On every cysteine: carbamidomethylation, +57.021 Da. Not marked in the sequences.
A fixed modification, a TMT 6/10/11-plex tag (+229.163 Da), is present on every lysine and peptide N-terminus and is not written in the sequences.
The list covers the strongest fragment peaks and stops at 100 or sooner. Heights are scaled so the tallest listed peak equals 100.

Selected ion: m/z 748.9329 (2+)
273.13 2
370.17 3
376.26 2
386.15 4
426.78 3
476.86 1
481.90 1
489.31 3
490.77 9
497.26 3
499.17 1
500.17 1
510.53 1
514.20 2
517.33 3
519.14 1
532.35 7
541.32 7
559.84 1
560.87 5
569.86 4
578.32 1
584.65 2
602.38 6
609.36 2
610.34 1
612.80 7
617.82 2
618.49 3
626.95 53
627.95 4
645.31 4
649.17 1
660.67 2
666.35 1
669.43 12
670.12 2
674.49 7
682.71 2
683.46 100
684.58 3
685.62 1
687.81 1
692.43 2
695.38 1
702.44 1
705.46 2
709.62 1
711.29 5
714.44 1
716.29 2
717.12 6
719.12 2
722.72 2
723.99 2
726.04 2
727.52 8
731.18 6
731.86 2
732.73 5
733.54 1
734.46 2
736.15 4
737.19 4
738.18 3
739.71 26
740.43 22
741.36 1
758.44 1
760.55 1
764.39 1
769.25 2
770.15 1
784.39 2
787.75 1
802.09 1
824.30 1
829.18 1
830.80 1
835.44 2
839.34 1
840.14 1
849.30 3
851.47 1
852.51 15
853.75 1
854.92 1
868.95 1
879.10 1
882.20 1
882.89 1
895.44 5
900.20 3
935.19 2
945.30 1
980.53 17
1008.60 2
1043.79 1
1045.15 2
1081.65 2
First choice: ASTLHLQTGNLL [99%]
Mods: only the fixed ones | Formula: C63[13C]4H114N17[15N]O20 | Monoisotopic mass: 1495.8561 Da | Precursor error: -3.3 ppm | Explained intensity: 52% | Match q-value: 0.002 | Source protein: Glutamate--cysteine ligase regulatory subunit (Gclm, P48508) | Protein's organism: Rattus norvegicus | Cleavage: one end was not made by the enzyme | Stretches of unproven order: A1-T3, H5-L6, T8-N10
Assigned peaks:
m/z 370.17: b2-H2O
m/z 489.31: b3
m/z 490.77: b7++
m/z 517.33: y5
m/z 602.38: b4
m/z 626.95: b10++
m/z 645.31: y6
m/z 683.46: b11++
m/z 739.71: parent-H2O++
m/z 852.51: b6
m/z 895.44: y8
m/z 980.53: b7
m/z 1008.60: y9

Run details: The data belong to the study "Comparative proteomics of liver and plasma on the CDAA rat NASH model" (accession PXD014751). The sample was taken from Rattus norvegicus. Recorded for this sample: strain: Han Wistar (RjHan:WI); time: 12 weeks on diet; diet: CDAA and CSAA animals mixed in one TMT plex. Enzyme: trypsin. Setup: Orbitrap Fusion Lumos, CID. Low-resolution MS/MS; allow 0.5 m/z on fragment masses.